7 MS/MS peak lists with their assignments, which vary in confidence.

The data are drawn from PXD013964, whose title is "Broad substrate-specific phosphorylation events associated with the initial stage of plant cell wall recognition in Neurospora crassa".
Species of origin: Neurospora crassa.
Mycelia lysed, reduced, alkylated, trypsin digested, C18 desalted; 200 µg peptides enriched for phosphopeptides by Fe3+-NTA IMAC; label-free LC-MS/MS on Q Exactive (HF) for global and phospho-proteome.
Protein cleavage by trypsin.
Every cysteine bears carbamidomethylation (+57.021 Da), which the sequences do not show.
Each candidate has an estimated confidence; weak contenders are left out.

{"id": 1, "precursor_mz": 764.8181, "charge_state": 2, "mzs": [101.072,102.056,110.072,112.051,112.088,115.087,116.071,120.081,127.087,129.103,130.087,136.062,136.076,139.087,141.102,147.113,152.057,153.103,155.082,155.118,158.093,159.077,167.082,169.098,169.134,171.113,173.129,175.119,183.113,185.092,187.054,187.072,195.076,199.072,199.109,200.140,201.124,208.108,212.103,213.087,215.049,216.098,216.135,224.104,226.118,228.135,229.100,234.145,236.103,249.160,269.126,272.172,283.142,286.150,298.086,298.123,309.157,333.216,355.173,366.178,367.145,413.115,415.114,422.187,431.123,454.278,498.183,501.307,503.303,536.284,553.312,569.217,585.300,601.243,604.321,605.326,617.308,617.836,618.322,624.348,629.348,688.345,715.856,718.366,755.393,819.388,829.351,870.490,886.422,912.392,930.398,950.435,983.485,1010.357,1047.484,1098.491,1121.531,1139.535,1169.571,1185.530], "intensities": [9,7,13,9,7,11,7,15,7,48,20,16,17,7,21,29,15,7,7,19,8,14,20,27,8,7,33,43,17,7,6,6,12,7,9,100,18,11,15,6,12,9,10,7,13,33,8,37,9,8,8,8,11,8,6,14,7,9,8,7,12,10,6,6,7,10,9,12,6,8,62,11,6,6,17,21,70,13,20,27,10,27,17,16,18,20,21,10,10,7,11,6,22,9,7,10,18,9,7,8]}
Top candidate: NISS[+79.9663]PMMAPPM[+15.9949]TR
Confidence in the match: leaning, 80%
Runners-up: NIS[+79.9663]SPMMAPPM[+15.9949]TR [doubtful, 20%]
The peaks do not settle the modification site.
Fragment annotation, assuming the first:
112.088 → immonium R-NH3
158.093 → y1-NH3
175.119 → y1
200.140 → a2
228.135 → b2
553.312 → y5-CH4SO
617.308 → y5
624.348 → y6-CH4SO
688.345 → y6
755.393 → y7-CH4SO
819.388 → y7
950.435 → y8
983.485 → y9-CH4SO
1047.484 → y9

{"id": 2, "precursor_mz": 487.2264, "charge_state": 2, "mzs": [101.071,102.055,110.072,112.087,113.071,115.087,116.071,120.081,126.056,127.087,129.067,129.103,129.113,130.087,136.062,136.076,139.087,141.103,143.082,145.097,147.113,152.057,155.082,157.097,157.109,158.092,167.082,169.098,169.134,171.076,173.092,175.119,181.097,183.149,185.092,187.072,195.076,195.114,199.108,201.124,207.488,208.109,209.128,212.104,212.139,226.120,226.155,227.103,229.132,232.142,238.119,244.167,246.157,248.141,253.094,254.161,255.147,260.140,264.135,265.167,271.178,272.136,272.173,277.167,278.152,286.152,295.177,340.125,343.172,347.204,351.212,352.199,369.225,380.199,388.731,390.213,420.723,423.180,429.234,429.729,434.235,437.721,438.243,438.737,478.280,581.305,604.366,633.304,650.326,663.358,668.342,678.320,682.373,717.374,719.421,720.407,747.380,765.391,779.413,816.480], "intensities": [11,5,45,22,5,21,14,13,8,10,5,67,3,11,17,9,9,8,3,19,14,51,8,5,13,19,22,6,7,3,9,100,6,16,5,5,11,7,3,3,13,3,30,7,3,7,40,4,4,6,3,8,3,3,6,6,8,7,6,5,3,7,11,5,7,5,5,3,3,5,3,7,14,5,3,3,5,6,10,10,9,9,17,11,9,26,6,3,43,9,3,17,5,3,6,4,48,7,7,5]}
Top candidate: KPS[+79.9663]FSTAR
Confidence in the match: confident, 99%
Fragment annotation:
112.087 → immonium R-NH3
120.081 → immonium F
129.113 → immonium R
157.109 → y1-H2O
158.092 → y1-NH3
175.119 → y1
209.128 → b2-NH3
226.155 → b2
229.132 → y2-NH3
246.157 → y2
295.177 → b3-H3PO4
347.204 → y3
423.180 → y7^2
434.235 → y4
438.243 → precursor-H3PO4^2
581.305 → y5
650.326 → y6-H3PO4
747.380 → y7-H3PO4

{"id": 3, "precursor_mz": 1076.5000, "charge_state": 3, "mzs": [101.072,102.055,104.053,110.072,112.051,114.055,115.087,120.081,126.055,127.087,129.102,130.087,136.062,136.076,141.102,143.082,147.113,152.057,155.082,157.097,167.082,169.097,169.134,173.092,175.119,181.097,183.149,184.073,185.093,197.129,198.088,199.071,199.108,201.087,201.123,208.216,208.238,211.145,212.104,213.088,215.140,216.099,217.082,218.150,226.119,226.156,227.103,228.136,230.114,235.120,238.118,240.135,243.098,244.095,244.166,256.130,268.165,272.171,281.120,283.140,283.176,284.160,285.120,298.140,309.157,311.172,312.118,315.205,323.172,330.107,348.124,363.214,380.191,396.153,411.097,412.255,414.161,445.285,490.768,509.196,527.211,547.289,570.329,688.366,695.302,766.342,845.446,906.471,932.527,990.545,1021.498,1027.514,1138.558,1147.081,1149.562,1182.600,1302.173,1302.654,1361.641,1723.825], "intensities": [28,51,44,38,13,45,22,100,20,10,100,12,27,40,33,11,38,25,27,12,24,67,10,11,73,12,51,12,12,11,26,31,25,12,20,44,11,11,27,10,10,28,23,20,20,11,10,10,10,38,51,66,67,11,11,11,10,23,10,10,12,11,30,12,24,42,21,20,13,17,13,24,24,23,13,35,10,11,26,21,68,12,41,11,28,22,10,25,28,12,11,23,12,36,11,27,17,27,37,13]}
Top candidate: [+42.0106]-AESQS[+79.9663]PAAAPAATTKPHKPDQDAFNENLAK
Confidence in the match: leaning, 80%
Runners-up: [+42.0106]-AES[+79.9663]QSPAAAPAATTKPHKPDQDAFNENLAK [doubtful, 20%]
The peaks do not settle the modification site.
Fragment annotation, assuming the first:
101.072 → immonium Q
102.055 → immonium E
110.072 → immonium H
114.055 → b1
120.081 → immonium F
129.102 → y1-H2O
130.087 → y1-NH3
147.113 → y1
201.123 → y2-NH3
218.150 → y2
240.135 → internal-PAA
243.098 → b2
311.172 → internal-PAAA
312.118 → b3-H2O
363.214 → internal-KPH
445.285 → y4
527.211 → b5-H3PO4
570.329 → internal-PAATTK
688.366 → y6
695.302 → b7-H3PO4
766.342 → b8-H3PO4
906.471 → y8
1021.498 → y9
1027.514 → y18^2
1138.558 → y21-NH3^2
1147.081 → y21^2
1149.562 → y10
1182.600 → y22^2
1302.173 → y25^2
1361.641 → y12
1723.825 → y15

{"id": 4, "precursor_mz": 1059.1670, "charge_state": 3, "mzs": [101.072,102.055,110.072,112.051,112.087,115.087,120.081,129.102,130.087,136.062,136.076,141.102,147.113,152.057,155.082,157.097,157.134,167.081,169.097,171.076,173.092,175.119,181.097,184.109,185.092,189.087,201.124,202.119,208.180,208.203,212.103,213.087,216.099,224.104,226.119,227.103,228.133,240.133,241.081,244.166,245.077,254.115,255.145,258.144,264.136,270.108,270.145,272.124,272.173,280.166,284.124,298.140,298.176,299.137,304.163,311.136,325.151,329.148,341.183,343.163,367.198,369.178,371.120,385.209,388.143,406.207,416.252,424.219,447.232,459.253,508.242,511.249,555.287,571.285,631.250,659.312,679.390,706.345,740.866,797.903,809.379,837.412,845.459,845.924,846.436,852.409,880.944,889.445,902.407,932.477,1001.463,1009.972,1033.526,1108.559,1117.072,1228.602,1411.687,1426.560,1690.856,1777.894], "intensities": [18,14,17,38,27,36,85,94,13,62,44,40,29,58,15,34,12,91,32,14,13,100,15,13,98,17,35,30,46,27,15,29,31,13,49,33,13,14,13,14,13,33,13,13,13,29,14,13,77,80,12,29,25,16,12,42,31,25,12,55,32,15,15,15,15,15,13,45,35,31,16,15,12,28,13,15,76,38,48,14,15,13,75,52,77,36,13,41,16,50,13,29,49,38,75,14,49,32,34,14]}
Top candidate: GSPSLSTSQPSSAISPLS[+79.9663]PSGHTSPSTLSANR
Confidence in the match: fairly confident, 90%
Fragment annotation:
101.072 → immonium Q
110.072 → immonium H
112.087 → immonium R-NH3
175.119 → y1
224.104 → b3-H2O
254.115 → internal-SPS-H2O
272.124 → internal-SPS
280.166 → internal-PSL-H2O
298.176 → internal-PSL
311.136 → b4-H2O
329.148 → b4
343.163 → internal-PSSA
385.209 → internal-SPSL
424.219 → b5-H2O
447.232 → y4
511.249 → b6-H2O
706.345 → y14^2
740.866 → y15-H3PO4^2
845.459 → y8
845.924 → y17-H3PO4^2
889.445 → y18-H3PO4^2
932.477 → y9
1033.526 → y10
1117.072 → y23-H3PO4^2
1411.687 → y14
1690.856 → y17-H3PO4
1777.894 → y18-H3PO4

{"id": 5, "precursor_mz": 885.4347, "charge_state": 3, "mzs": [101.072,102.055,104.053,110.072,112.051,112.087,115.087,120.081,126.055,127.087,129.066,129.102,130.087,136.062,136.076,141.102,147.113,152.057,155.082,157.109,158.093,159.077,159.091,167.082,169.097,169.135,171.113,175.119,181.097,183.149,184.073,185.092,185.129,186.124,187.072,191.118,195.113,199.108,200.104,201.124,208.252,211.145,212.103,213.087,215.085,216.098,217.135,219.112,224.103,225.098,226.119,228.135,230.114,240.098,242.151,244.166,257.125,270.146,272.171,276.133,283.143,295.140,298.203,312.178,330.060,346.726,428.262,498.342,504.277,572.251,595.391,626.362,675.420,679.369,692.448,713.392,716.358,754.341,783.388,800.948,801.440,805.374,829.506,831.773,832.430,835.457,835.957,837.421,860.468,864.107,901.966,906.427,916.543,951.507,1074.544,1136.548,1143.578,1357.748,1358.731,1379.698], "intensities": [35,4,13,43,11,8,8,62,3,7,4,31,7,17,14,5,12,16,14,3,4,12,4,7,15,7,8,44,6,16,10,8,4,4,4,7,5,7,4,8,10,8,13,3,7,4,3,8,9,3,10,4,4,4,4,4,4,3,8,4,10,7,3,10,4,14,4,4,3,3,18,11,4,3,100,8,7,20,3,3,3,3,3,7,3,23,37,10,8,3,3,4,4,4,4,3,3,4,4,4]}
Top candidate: ERESNVSSSLTGTAVEGIDYDRLR
Confidence in the match: tentative, 60%
Fragment annotation:
102.055 → a1
112.087 → immonium R-NH3
136.076 → immonium Y
157.109 → y1-H2O
158.093 → y1-NH3
175.119 → y1
504.277 → y8^2
783.388 → y14^2
837.421 → y6
1136.548 → y9

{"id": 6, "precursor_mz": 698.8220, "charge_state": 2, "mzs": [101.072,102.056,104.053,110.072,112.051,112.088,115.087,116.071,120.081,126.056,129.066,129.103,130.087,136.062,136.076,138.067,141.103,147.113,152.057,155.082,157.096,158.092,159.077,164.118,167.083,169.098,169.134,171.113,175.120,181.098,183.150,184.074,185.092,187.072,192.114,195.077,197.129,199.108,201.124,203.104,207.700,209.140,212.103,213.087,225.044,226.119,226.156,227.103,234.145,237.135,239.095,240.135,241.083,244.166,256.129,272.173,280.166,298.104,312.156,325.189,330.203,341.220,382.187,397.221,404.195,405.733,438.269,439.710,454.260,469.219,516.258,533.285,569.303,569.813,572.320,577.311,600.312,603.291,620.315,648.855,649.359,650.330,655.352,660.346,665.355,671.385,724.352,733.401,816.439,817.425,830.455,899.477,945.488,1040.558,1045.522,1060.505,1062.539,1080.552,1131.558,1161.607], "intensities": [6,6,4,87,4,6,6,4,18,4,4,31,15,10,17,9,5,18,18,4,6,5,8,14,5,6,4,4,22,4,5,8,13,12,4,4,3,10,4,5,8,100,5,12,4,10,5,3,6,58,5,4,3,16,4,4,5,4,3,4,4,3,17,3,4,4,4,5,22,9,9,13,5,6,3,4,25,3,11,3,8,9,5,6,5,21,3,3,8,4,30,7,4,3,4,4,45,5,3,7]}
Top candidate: HVYS[+79.9663]PLSPNFR
Confidence in the match: confident, 99%
Fragment annotation:
110.072 → immonium H
112.088 → immonium R-NH3
120.081 → immonium F
136.076 → immonium Y
157.096 → internal-SP-CO
158.092 → y1-NH3
167.083 → internal-SP-H2O
175.120 → y1
185.092 → internal-SP
201.124 → internal-LS
209.140 → a2
212.103 → internal-PN
237.135 → b2
382.187 → b3-H2O
469.219 → b4-H3PO4
516.258 → y4-NH3
533.285 → y4
603.291 → y5-NH3
620.315 → y5
733.401 → y6
830.455 → y7
899.477 → y8-H3PO4
1062.539 → y9-H3PO4
1161.607 → y10-H3PO4

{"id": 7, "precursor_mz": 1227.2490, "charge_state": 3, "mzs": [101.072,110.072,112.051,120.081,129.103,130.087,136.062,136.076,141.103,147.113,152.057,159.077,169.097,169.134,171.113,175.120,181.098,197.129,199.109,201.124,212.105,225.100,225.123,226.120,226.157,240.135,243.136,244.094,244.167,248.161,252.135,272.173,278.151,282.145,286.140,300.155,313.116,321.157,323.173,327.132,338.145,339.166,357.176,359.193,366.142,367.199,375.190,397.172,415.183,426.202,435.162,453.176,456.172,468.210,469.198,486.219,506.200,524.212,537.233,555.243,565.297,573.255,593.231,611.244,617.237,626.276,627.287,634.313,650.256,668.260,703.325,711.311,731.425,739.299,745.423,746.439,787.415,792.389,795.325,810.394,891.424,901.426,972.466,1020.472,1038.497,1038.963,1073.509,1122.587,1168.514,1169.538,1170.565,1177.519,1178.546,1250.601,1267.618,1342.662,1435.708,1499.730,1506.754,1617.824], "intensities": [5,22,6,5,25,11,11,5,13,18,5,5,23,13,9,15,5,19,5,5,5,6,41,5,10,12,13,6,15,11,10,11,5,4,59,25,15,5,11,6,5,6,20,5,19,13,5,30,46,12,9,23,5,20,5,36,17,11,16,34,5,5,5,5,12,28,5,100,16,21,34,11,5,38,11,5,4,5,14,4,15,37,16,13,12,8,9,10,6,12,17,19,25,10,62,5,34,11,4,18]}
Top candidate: [+42.0106]-ADHSASGAPALSTNIESGKFDEKAAEAAAY[+79.9663]QPKPK
Confidence in the match: leaning, 75%
Runners-up: [+42.0106]-ADHSASGAPALSTNIES[+79.9663]GKFDEKAAEAAAYQPKPK [doubtful, 5%]
The peaks do not settle the modification site.
Fragment annotation, assuming the first:
101.072 → immonium Q
110.072 → immonium H
120.081 → immonium F
129.103 → y1-H2O
130.087 → y1-NH3
136.076 → immonium Y
147.113 → y1
226.120 → internal-GAP
226.157 → y2-H2O
240.135 → internal-APA
244.167 → y2
338.145 → a3
339.166 → internal-NIE-H2O
357.176 → internal-NIE
366.142 → b3
435.162 → b4-H2O
453.176 → b4
506.200 → b5-H2O
524.212 → b5
593.231 → b6-H2O
611.244 → b6
650.256 → b7-H2O
668.260 → b7
711.311 → a8
739.299 → b8
1020.472 → b11
1169.538 → b23-H2O^2
1170.565 → y21-H2O^2
1178.546 → b23^2
1435.708 → b15
1506.754 → y28^2